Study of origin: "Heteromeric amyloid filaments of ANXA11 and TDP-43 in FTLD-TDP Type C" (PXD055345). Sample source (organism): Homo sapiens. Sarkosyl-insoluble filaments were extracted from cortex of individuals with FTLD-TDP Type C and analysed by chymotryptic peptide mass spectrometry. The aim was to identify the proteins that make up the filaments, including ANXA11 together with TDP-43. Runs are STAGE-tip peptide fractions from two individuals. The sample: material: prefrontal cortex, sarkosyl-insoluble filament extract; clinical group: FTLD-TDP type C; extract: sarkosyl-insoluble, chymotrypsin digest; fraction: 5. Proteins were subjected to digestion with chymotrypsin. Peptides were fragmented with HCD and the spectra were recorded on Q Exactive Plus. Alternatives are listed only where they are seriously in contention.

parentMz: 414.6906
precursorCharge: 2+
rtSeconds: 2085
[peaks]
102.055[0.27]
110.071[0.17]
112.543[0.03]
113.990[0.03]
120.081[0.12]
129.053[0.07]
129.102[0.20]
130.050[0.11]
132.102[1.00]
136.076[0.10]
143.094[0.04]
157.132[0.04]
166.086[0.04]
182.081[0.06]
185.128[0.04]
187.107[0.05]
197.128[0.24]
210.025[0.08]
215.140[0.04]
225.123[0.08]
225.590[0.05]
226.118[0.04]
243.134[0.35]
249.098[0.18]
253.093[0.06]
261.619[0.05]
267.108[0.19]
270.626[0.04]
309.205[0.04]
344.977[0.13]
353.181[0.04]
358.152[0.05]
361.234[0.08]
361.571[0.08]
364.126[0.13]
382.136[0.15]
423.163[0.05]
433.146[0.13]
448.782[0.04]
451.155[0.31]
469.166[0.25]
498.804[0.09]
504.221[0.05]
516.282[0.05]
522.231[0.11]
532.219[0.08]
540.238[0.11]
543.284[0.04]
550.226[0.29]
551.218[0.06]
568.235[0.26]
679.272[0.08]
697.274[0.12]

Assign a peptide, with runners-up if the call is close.
EHDSVEL, secure

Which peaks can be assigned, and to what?
132.102: y1, 243.134: y2-18, 451.155: b4-18, 550.226: b5-18, 102.055: a1, 568.235: b5, 469.166: b4, 267.108: b2, 249.098: b2-18, 110.071: Imm-H, 382.136: b3, 364.126: b3-18, 697.274: b6, 540.238: a5, 679.272: b6-18, 253.093: HD internal, 187.107: SV internal